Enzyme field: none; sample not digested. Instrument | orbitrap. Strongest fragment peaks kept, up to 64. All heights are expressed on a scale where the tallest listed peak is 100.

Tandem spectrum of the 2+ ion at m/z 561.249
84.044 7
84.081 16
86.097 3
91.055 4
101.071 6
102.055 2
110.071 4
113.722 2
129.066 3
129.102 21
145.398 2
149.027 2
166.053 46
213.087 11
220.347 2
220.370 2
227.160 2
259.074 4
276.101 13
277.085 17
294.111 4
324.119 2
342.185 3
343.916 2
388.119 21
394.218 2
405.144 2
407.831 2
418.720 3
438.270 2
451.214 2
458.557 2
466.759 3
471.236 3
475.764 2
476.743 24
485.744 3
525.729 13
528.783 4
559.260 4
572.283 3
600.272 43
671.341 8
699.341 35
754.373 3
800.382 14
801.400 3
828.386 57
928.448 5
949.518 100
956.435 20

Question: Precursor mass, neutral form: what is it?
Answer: Subtract 1.00728 from the m/z and multiply the result by 2: 1120.483 Da.

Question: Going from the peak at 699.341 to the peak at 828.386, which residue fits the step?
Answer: Taking the difference yields 129.045, in agreement with glutamate (E), residue mass 129.043.

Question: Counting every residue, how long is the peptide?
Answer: Residue count: 9.

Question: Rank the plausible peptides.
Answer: GQREEVEQM(+15.99) (prob. 0.99)

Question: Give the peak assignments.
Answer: b7 = 828.386 | y1 = 166.053 | b5 = 600.272 | b6 = 699.341 | b8 = 956.435 | y2-17 = 277.085 | y2-18 = 276.101 | imm(E-18) = 84.044 | imm(Q) = 101.071 | a8 = 928.448 | y2 = 294.111 | b4 = 471.236 | b3 = 342.185 | y3-18 = 405.144 | imm(E) = 102.055

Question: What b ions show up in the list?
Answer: b3, b4, b5, b6, b7 and b8.